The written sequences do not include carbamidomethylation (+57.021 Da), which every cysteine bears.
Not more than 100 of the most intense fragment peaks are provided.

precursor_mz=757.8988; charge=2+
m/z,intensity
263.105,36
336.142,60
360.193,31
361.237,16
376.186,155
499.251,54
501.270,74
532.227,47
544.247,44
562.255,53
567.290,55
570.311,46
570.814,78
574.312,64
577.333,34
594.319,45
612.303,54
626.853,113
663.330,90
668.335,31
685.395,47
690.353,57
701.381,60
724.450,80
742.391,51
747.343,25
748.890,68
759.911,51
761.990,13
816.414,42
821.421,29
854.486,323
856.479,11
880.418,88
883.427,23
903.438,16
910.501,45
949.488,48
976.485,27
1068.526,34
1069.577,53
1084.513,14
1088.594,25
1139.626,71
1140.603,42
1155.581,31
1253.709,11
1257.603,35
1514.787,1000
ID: DFLADVMKYATIK (highly likely, 90%)
PTMs: none; Molecular formula: C70H111N15O20S; Share of listed intensity explained: 27%; Cleavages seen: 4 of 12; Protein: Porin (SAMN05444388_101124, A0A1M5FVJ1); Residues: 155-167; Organism: Flavobacterium johnsoniae; Precursor neutral mass: 1513.783 Da; Order not shown by the fragments: D1-F2, A4-D5, M7-K13
Peak labels: 263.105 b2; 376.186 b3; 544.247 b5-H2O; 562.255 b5; 570.311 y10++; 577.333 y5-H2O; 626.853 y11++; 748.890 precursor-H2O++; 854.486 y7; 903.438 b8-NH3; 1139.626 y10

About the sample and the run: Source organism: Flavobacterium johnsoniae. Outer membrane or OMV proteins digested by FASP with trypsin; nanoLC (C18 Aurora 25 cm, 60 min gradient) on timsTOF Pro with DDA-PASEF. Conditions of this sample: medium: CYE medium. Digest: trypsin. The measurements were made on timsTOF Pro.